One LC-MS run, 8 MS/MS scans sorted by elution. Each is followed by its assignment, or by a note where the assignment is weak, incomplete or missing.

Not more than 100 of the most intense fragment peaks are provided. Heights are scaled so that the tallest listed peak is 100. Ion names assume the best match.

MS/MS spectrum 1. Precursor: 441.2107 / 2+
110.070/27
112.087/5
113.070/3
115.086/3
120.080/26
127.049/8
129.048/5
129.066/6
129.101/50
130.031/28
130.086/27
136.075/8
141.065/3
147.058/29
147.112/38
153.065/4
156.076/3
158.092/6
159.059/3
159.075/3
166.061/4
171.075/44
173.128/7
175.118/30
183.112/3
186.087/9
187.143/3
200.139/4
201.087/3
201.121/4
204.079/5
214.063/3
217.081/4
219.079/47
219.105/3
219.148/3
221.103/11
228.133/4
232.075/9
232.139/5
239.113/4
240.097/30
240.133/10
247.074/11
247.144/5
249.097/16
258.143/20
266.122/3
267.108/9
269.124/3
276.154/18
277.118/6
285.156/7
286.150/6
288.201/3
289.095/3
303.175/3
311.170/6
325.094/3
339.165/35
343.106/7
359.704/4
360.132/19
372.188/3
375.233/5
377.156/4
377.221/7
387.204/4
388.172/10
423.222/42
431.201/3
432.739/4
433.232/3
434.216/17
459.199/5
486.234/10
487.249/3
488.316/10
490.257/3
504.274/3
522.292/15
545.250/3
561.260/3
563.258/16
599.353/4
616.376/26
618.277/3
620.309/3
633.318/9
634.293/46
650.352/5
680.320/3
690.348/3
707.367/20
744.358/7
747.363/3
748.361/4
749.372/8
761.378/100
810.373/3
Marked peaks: 120.080: F immonium; 129.101: y1-H2O; 130.086: y1-NH3; 147.058: a1; 147.112: y1; 204.079: a2; 214.063: b2-H2O; 232.075: b2; 258.143: y2-H2O; 276.154: y2; 285.156: GQV internal; 343.106: b3-NH3; 360.132: b3; 423.222: y3; 459.199: b4; 504.274: y4-H2O; 522.292: y4; 633.318: y5-NH3; 650.352: y5; 690.348: y6-NH3; 707.367: y6
Hits:
1. C[+71.0371]GQVFEK 90%

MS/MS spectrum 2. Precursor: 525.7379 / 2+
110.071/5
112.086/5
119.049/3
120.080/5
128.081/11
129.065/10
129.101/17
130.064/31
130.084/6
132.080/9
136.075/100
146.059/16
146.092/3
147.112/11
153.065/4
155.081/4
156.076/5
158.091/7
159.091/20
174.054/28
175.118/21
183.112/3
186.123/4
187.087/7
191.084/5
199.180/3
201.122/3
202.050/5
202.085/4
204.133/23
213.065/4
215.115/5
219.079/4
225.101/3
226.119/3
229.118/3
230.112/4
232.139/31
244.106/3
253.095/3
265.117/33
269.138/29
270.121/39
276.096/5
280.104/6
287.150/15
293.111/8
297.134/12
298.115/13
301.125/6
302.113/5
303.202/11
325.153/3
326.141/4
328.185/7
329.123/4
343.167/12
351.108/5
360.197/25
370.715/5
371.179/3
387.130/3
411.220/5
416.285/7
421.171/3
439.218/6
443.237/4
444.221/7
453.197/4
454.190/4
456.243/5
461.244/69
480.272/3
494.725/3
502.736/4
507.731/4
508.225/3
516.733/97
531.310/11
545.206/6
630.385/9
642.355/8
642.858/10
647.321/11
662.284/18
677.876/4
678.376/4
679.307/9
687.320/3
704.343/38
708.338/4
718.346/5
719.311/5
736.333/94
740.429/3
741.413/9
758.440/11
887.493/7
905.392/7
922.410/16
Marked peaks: 112.086: R-NH3 immonium; 158.091: y1-NH3; 159.091: W immonium; 175.118: y1; 215.115: y2-NH3; 230.112: TQ internal; 232.139: y2; 244.106: WG internal; 276.096: GW[Dioxidation] internal; 287.150: a2; 297.134: b2-H2O; 298.115: b2-NH3; 343.167: y3-NH3; 360.197: y3; 443.237: y4-H2O; 444.221: y4-NH3; 453.197: y7-NH3^2; 461.244: y4; 516.733: precursor-H2O^2; 662.284: y5-NH3; 679.307: y5; 719.311: y6-NH3; 736.333: y6; 905.392: y7-NH3; 922.410: y7
Hits:
1. QWGW[Dioxidation]TQGR 70%
2. QW[Dioxidation]GWTQGR 15%
The doubt is over which residue is modified.

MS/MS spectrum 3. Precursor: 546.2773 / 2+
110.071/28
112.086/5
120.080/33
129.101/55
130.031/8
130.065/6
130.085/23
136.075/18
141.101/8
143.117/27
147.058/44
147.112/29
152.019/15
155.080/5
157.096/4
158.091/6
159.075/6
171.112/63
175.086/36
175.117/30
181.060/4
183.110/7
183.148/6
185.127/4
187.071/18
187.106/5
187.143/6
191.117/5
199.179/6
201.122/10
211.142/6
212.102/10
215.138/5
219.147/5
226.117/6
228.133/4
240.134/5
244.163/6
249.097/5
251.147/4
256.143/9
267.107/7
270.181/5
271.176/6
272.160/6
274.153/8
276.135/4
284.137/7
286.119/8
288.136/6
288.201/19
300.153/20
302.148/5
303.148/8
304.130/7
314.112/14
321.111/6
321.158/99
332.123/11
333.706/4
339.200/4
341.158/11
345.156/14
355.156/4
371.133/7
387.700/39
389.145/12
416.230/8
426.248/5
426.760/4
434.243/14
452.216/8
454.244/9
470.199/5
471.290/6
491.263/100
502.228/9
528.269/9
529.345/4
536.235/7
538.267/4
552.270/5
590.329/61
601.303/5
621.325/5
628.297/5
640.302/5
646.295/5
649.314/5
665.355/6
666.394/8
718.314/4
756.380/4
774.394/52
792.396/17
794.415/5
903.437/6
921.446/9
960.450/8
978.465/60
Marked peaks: 129.101: y1-H2O; 130.085: y1-NH3; 143.117: a2; 147.112: y1; 157.096: VG internal; 159.075: GE-CO internal; 171.112: b2; 187.071: GE internal; 270.181: VGL internal; 272.160: a3; 274.153: W[+15.9949]V-CO internal; 288.136: LC[+71.0371] internal; 300.153: b3; 302.148: W[+15.9949]V internal; 303.148: y2-H2O; 304.130: y2-NH3; 314.112: EW[+15.9949]-H2O internal; 321.158: y2; 332.123: EW[+15.9949] internal; 345.156: GLC[+71.0371] internal; 371.133: GEW[+15.9949]-H2O internal; 389.145: GEW[+15.9949] internal; 416.230: y3-H2O; 434.243: y3; 452.216: y7-H2O^2; 491.263: y4; 502.228: b4; 590.329: y5; 640.302: b6-H2O; 792.396: y6; 903.437: y7-H2O; 921.446: y7; 960.450: y8-H2O; 978.465: y8
Hits:
1. LGEW[+15.9949]VGLC[+71.0371]K 40%

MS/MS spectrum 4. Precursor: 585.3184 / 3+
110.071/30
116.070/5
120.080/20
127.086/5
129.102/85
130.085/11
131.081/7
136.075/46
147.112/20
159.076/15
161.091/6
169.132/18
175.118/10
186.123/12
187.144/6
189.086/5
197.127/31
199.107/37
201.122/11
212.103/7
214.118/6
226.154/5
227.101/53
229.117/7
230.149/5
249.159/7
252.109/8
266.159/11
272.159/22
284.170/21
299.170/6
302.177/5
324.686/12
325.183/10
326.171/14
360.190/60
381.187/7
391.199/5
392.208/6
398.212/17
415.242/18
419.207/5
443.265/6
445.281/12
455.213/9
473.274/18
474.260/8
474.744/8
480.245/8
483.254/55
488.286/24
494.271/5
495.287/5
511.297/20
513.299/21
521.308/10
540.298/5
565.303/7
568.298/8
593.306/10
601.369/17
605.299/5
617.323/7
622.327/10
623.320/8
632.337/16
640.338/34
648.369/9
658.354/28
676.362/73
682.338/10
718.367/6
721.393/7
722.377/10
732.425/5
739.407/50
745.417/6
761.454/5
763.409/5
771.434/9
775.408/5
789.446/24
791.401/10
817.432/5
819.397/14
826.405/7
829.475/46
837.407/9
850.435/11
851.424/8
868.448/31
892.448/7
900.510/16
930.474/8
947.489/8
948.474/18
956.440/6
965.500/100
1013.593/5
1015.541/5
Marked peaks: 110.071: H immonium; 129.102: y1-H2O; 130.085: y1-NH3; 136.075: Y immonium; 147.112: y1; 161.091: a2; 169.132: PV-CO internal; 189.086: b2; 197.127: PV internal; 199.107: b4-NH3^2; 201.122: EV-CO internal; 226.154: KP internal; 227.101: PE internal; 229.117: EV internal; 230.149: TK internal; 252.109: NH internal; 266.159: y2-H2O; 284.170: y2; 299.170: b3-H2O; 326.171: PEV internal; 360.190: PVY internal; 381.187: y3-NH3; 398.212: y3; 455.213: PEVE internal; 473.274: PVYI internal; 474.744: y8-NH3^2; 483.254: y8^2; 488.286: KPVY internal; 494.271: y4-NH3; 495.287: b5-H2O; 511.297: y4; 513.299: b5; 568.298: PEVEL internal; 622.327: b11^2; 640.338: y5; 648.369: a6; 658.354: b6-H2O; 676.362: b6; 682.338: PEVELN internal; 721.393: y6-H2O; 722.377: y6-NH3; 739.407: y6; 761.454: a7; 771.434: b7-H2O; 789.446: b7; 850.435: y7-H2O; 851.424: y7-NH3; 868.448: y7; 947.489: y8-H2O; 948.474: y8-NH3; 965.500: y8; 1015.541: b9
Hits:
1. STKPVYIPEVELNHK 99%

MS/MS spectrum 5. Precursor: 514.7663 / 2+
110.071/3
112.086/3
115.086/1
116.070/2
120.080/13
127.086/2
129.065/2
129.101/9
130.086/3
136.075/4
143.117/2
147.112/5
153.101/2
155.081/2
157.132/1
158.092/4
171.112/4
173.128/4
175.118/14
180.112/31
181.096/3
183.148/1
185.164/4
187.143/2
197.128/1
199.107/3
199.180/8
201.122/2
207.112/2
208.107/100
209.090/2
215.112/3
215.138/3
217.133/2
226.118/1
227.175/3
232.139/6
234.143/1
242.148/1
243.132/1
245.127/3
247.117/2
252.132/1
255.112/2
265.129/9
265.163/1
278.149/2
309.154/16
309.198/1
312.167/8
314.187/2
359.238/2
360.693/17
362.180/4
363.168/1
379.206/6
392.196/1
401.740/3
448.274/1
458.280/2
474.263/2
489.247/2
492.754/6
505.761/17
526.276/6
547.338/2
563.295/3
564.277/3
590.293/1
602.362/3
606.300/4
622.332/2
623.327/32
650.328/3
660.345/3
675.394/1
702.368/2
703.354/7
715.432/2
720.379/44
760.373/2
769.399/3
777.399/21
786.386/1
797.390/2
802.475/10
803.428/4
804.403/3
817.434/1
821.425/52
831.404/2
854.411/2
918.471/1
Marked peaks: 112.086: R-NH3 immonium; 120.080: F immonium; 153.101: PT[Dehydrated]-CO internal; 158.092: y1-NH3; 175.118: y1; 181.096: PT[Dehydrated] internal; 208.107: b2-H2O; 209.090: b2-NH3; 215.112: y2-NH3; 217.133: PF-CO internal; 226.118: b2; 232.139: y2; 245.127: PF internal; 278.149: PT[Dehydrated]P internal; 309.154: b3; 312.167: y5^2; 360.693: y6^2; 362.180: y3-NH3; 379.206: y3; 392.196: PFF internal; 489.247: PPFF internal; 505.761: precursor-H2O^2; 526.276: y4; 606.300: y5-NH3; 622.332: a6; 623.327: y5; 650.328: b6; 703.354: y6-NH3; 720.379: y6; 769.399: a7; 786.386: y7-NH3; 797.390: b7; 854.411: b8
Hits:
1. QPT[Dehydrated]PPFFGR 50%

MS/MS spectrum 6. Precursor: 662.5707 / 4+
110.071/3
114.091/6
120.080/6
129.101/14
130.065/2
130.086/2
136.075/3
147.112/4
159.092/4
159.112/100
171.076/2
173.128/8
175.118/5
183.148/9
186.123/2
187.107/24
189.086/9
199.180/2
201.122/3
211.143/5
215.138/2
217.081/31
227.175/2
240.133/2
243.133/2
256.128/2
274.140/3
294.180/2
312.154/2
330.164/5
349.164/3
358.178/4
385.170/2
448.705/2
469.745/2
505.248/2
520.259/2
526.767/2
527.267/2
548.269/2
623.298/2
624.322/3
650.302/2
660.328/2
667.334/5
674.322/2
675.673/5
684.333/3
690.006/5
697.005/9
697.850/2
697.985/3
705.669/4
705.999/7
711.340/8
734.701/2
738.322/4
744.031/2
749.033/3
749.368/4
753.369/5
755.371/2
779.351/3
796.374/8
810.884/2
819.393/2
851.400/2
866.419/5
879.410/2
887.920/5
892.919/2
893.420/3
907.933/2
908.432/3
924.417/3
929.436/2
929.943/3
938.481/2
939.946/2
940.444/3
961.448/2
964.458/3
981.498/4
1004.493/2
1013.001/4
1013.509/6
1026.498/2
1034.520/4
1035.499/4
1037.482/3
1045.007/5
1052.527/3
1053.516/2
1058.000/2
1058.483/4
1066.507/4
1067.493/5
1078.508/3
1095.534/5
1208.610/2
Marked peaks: 110.071: H immonium; 120.080: F immonium; 159.092: W immonium; 159.112: a2; 175.118: y1; 183.148: LP-CO internal; 186.123: GK internal; 187.107: b2; 189.086: SE-CO internal; 211.143: LP internal; 215.138: EL-CO internal; 217.081: SE internal; 243.133: EL internal; 256.128: b3-H2O; 274.140: b3; 312.154: SEL-H2O internal; 330.164: SEL internal; 349.164: y2; 358.178: PIM[+15.9949] internal; 385.170: b4-H2O; 520.259: y3; 548.269: y8^2; 623.298: PIM[+15.9949]HQ internal; 650.302: y4-NH3; 667.334: y4; 697.850: y10^2; 711.340: y16^3; 738.322: PIM[+15.9949]HQD internal; 749.033: y17^3; 749.368: y17^3 isotope; 755.371: y11^2; 779.351: y5-NH3; 796.374: y5; 810.884: y12-NH3^2; 819.393: y12^2; 879.410: y13-NH3^2; 887.920: y13^2; 929.436: y14-CH4SO^2; 929.943: y14-CH4SO^2 isotope; 961.448: y14^2; 964.458: y7-NH3; 981.498: y7; 1058.000: y16-NH3^2; 1066.507: y16^2; 1078.508: y8-NH3; 1095.534: y8; 1208.610: y9
Hits:
1. SVSELPIM[+15.9949]HQDWLNGKEFK[+43.0058]C[+71.0371]R 35%

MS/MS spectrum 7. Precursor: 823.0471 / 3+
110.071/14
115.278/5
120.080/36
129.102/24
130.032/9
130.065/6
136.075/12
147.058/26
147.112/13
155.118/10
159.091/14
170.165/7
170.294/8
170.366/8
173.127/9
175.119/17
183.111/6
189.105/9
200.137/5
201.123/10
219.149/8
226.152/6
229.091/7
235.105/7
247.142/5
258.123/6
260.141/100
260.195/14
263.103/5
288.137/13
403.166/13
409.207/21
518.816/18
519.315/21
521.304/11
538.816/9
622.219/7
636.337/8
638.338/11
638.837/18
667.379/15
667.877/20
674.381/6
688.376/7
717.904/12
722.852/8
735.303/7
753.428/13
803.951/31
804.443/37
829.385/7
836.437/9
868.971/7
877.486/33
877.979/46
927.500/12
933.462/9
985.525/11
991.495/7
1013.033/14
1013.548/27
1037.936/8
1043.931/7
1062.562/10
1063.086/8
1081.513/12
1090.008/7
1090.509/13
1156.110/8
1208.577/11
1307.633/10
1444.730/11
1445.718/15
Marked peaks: 110.071: H immonium; 120.080: F immonium; 129.102: y1-H2O; 147.058: a1; 147.112: y1; 260.141: a2; 260.195: y2; 288.137: b2; 403.166: b3; 521.304: y4; 636.337: y5; 722.852: y12^2; 836.437: y7; 1081.513: y18-NH3^2; 1090.008: y18^2; 1090.509: y18^2 isotope; 1208.577: y10; 1307.633: y11; 1444.730: y12
Hits:
1. C[+71.0371]IDFMNNIHVENESLDNFLK with an M+1 precursor 85%

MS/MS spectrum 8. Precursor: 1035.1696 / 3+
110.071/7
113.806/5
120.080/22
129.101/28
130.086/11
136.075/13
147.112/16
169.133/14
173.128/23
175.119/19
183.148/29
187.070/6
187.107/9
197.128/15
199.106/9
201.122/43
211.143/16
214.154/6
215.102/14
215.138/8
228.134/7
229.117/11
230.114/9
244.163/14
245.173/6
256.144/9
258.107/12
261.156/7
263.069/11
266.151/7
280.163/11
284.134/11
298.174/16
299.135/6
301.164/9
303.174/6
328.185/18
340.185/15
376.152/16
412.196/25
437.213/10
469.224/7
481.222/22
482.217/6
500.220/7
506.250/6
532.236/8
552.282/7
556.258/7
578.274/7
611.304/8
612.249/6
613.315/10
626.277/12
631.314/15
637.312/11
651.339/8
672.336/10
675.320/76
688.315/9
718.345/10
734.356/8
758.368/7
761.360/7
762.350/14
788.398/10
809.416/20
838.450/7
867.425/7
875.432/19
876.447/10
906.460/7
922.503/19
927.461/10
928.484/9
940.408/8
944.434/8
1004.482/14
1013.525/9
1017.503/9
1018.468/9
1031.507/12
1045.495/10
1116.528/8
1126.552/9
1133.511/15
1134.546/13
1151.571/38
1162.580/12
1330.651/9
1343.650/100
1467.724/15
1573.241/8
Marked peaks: 120.080: F immonium; 173.128: a2; 175.119: y1; 201.122: b2; 280.163: LSP-H2O internal; 298.174: LSP internal; 303.174: y2; 340.185: PLE internal; 469.224: PLEE internal; 532.236: PGFTE internal; 556.258: PLEES internal; 578.274: y4; 672.336: y11^2; 675.320: y5; 788.398: y6; 875.432: y7; 1004.482: y8; 1013.525: b10-H2O; 1133.511: y9; 1162.580: b11; 1343.650: y11
Hits:
1. TVLSPGFTEVMPWQ[+0.9840]SVPLEESLPTC[+71.0371]QR 80%
2. TVLSPGFTEVMPWQSVPLEESLPTC[+71.0371]QR with an M+1 precursor 10%
A deamidated peptide is hard to tell from a heavier isotope of the unmodified one.

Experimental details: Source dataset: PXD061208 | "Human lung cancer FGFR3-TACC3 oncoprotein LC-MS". Origin (species): Homo sapiens. The study looks for interaction partners that may mediate oncogenesis driven by the FGFR3-TACC3 fusion in lung cancer. FLAG immunoprecipitates from A549 cells expressing FGFR3 or one of two FGFR3-TACC3 fusion variants (FTS, FTL) were analysed by label-free quantitative proteomics. The digestion used trypsin. Tandem mass spectra were obtained on Orbitrap Exploris 480 by means of HCD fragmentation.